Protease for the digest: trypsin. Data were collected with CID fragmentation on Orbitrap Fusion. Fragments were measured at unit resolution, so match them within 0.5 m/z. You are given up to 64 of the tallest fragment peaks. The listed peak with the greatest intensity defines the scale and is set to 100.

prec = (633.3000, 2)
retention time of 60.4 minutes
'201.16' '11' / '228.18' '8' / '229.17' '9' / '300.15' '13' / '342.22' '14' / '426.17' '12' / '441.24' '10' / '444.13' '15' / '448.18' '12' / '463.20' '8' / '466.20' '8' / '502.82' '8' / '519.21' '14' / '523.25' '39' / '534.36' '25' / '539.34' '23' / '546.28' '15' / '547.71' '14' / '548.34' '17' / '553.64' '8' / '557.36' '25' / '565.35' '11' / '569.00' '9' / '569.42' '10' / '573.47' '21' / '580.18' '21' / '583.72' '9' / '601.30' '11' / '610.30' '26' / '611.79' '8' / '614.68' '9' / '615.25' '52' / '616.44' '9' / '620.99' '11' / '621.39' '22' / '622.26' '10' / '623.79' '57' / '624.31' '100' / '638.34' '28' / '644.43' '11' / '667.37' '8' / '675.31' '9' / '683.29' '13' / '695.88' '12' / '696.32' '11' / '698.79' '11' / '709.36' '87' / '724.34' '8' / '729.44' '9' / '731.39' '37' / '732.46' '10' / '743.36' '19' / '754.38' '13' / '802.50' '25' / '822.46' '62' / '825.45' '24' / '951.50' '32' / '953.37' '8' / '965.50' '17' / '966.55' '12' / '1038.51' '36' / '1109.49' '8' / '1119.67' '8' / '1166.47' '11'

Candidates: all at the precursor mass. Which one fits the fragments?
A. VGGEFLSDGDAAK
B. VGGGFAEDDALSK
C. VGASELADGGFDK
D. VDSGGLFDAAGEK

C

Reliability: 0.99
Annotated peaks: 228.18 b3, 426.17 b5-18, 444.13 b5, 466.20 y4, 523.25 y5, 539.34 b6-18, 557.36 b6, 610.30 b7-18, 624.31 p-18^2, 638.34 y6, 709.36 y7, 743.36 b8, 822.46 y8, 951.50 y9, 1038.51 y10, 1109.49 y11, 1119.67 b12, 1166.47 y12